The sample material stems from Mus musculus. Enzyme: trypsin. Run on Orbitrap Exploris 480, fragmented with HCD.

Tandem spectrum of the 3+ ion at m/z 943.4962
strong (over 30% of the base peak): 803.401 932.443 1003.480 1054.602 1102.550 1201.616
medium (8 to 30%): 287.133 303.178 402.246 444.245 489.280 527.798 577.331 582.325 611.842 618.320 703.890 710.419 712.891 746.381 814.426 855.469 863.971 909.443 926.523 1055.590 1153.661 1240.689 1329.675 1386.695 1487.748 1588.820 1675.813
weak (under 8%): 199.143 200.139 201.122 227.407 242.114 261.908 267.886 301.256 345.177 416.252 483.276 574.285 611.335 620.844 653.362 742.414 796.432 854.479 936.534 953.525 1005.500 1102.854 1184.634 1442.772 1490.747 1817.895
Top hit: VTSGVKPSGLQVSTTGQVVAEGQESVQR
Est. probability: 99%
PTMs: none
Explained intensity: 76%
Source protein: Periaxin (Prx, O55103)
Organism: Mus musculus
Ion assignments: 303.178 is y2 | 402.246 is y3 | 489.280 is y4 | 618.320 is y5 | 746.381 is y6 | 803.401 is y7 | 932.443 is y8 | 1003.480 is y9 | 1102.550 is y10 | 1201.616 is y11 | 1329.675 is y12 | 1386.695 is y13 | 1487.748 is y14 | 1675.813 is y16 | 201.122 is b2 | 345.177 is b4 | 444.245 is b5 | 926.523 is b10 | 527.798 is b11^2+ | 1153.661 is b12 | 577.331 is b12^2+ | 1240.689 is b13 | 620.844 is b13^2+ | 1442.772 is b15 | 863.971 is b18^2+ | 611.842 is b13-18^2+ | 712.891 is b15-18^2+ | 416.252 is a5 | 199.143 is internal VV | 242.114 is internal PSG | 287.133 is internal TGQ | 582.325 is internal PSGLQV